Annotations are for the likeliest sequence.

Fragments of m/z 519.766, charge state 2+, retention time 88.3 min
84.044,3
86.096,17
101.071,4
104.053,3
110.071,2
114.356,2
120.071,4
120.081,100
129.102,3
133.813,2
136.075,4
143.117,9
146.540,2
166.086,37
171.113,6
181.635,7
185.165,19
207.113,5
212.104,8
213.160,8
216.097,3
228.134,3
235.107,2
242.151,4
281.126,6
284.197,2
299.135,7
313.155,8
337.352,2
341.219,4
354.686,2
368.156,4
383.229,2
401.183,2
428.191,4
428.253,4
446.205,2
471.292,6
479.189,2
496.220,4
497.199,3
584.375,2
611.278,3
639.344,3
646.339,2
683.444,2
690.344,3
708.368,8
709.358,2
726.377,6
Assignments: 166.09 -> y1, 313.16 -> y2, 611.28 -> y5, 213.16 -> b2, 341.22 -> b3, 428.25 -> b4, 639.34 -> b6, 726.38 -> b7, 496.22 -> y4-H2O, 497.20 -> y4-NH3, 708.37 -> b7-H2O, 709.36 -> b7-NH3, 185.17 -> a2, 207.11 -> int. SF-CO, 212.10 -> int. PN, 216.10 -> int. QS, 228.13 -> int. VQ, 235.11 -> int. SF, 281.13 -> int. SPN-H2O, 299.14 -> int. SPN, 446.21 -> int. PNSF, 84.04 -> Q-NH3 immonium, 86.10 -> L/I immonium, 101.07 -> Q immonium, 120.08 -> F immonium
Candidates, best first:
1. LVQSPNSFF | very high
Calculated monoisotopic mass: 1037.5182 Da
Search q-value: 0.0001
Cleavage: one end was not made by the enzyme
Order taken from the database: L1-V2, P5-N6

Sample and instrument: Taxon: Arabidopsis thaliana. Sample conditions: genotype: DCS3 overexpression (HA tag); treatment: immunoprecipitation bait DCS3 (HA tag). The proteins had been digested by trypsin. Acquisition details: instrument Orbitrap Fusion, fragmentation HCD.